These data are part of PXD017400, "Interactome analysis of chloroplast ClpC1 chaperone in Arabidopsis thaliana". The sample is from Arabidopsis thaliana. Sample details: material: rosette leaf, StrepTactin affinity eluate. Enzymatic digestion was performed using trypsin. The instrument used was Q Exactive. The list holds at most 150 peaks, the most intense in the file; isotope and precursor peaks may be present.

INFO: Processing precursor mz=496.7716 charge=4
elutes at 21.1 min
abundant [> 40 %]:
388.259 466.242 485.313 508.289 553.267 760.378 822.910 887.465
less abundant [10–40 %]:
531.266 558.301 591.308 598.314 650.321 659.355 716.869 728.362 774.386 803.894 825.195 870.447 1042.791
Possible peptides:
#1 VIKDENGNVKLDC(pam)PAIGK (about even)
Fragment matches: 485.313 = y5, 508.289 = y9(2+), 887.465 = y8, 388.259 = y4, 591.308 = y16(3+), 774.386 = y7, 531.266 = int(KLDC(pam)), 870.447 = b8, 659.355 = y6